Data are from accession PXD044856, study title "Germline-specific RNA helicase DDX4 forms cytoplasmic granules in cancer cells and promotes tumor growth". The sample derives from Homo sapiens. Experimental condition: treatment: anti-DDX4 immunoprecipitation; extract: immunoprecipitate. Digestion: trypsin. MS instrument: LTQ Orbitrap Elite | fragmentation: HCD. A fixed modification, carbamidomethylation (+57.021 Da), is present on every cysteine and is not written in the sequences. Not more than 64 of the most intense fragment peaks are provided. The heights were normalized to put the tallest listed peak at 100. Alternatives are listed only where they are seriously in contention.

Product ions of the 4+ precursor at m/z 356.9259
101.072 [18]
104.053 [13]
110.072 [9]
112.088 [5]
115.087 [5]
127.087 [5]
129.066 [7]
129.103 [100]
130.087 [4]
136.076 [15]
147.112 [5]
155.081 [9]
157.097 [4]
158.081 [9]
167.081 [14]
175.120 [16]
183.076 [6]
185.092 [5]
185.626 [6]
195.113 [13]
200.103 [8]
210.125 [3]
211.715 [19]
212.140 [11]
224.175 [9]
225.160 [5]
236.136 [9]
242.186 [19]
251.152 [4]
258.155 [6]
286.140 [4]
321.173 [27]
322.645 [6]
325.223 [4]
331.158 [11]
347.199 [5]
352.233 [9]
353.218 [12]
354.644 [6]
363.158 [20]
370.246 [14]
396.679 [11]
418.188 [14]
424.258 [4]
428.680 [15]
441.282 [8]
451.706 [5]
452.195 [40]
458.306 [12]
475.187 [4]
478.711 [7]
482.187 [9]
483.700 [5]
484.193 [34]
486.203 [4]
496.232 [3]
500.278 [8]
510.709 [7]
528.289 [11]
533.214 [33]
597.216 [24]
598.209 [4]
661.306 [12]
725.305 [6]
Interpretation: KLQAQMKDCM(+15.99)R [firm]
Chemical formula: C56H101N19O18S3 | Monoisotopic mass: 1423.6734 Da | Mass error: +0.8 ppm | Matched intensity: 47% | Backbone bonds with an ion: 8 of 10 | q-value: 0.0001 | Protein match: Myosin-9 (MYH9, P35579) | Order not shown by the fragments: K1-L2, C9-M10
Fragment matches:
101.072 [18] "imm. Q"
104.053 [13] "imm. M"
110.072 [9] "unknown"
112.088 [5] "imm. R-NH3"
115.087 [5] "unknown"
127.087 [5] "unknown"
129.066 [7] "unknown"
129.103 [100] "unknown"
130.087 [4] "unknown"
136.076 [15] "unknown"
147.112 [5] "unknown"
155.081 [9] "unknown"
157.097 [4] "unknown"
158.081 [9] "unknown"
167.081 [14] "unknown"
175.120 [16] "y1"
183.076 [6] "unknown"
185.092 [5] "unknown"
185.626 [6] "b3²⁺"
195.113 [13] "unknown"
200.103 [8] "unknown"
210.125 [3] "unknown"
211.715 [19] "unknown"
212.140 [11] "b4-H2O²⁺"
224.175 [9] "b2-H2O"
225.160 [5] "b2-NH3"
236.136 [9] "unknown"
242.186 [19] "b2"
251.152 [4] "unknown"
258.155 [6] "y2-CH4SO"
286.140 [4] "unknown"
321.173 [27] "unknown"
322.645 [6] "unknown"
325.223 [4] "unknown"
331.158 [11] "y5-CH4SO²⁺"
347.199 [5] "unknown"
352.233 [9] "b3-H2O"
353.218 [12] "b3-NH3"
354.644 [6] "y5-NH3²⁺"
363.158 [20] "y5²⁺"
370.246 [14] "b3"
396.679 [11] "y6-CH4SO²⁺"
418.188 [14] "y3-CH4SO"
424.258 [4] "b4-NH3"
428.680 [15] "y6²⁺"
441.282 [8] "b4"
451.706 [5] "unknown"
452.195 [40] "unknown"
458.306 [12] "unknown"
475.187 [4] "unknown"
478.711 [7] "unknown"
482.187 [9] "y3"
483.700 [5] "y7-H2O²⁺"
484.193 [34] "y7-NH3²⁺"
486.203 [4] "unknown"
496.232 [3] "unknown"
500.278 [8] "unknown"
510.709 [7] "unknown"
528.289 [11] "unknown"
533.214 [33] "y4-CH4SO"
597.216 [24] "y4"
598.209 [4] "unknown"
661.306 [12] "y5-CH4SO"
725.305 [6] "y5"